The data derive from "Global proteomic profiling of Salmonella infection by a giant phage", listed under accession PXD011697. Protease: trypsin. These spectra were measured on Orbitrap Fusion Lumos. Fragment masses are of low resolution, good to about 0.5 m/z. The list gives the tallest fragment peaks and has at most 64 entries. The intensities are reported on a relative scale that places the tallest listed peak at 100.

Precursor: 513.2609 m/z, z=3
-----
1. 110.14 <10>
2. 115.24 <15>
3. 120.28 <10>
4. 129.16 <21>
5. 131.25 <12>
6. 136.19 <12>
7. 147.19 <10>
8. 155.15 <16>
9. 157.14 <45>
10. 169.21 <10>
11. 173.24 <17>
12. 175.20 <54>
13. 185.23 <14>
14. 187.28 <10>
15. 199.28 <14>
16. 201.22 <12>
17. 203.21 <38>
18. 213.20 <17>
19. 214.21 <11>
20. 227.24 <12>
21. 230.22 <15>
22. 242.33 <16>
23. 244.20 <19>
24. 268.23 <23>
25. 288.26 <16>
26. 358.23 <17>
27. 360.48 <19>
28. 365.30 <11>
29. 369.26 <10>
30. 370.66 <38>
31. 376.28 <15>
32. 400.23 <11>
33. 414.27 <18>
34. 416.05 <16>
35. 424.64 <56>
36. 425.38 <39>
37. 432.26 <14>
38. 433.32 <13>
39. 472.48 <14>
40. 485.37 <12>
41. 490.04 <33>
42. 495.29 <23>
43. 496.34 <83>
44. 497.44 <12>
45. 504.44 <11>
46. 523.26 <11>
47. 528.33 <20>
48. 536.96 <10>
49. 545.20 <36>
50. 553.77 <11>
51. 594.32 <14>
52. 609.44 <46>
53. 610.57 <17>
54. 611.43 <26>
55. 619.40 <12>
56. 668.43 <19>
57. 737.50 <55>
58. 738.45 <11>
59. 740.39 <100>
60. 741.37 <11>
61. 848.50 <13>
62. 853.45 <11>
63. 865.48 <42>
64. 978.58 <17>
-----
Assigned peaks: 110.14 (imm(H)), 157.14 (y1-18), 175.20 (y1), 203.21 (b2), 213.20 (y3(2+)), 288.26 (y2), 369.26 (y6(2+)), 425.38 (y3), 432.26 (b4), 490.04 (y8(2+)), 496.34 (y4), 497.44 (y4 isotope), 609.44 (y5), 610.57 (y5 isotope), 611.43 (y10(2+)), 668.43 (y11(2+)), 737.50 (y6), 738.45 (y6 isotope), 848.50 (y7-17), 865.48 (y7), 978.58 (y8)
Peptide call: SDNDQLQQIAHLR
Estimated confidence: 0.99
Elemental formula: C63H104N22O23 | Calculated mass: 1536.7645 Da | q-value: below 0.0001 | Neutral mass: 1536.761 Da | Order not shown by the fragments: S1-D2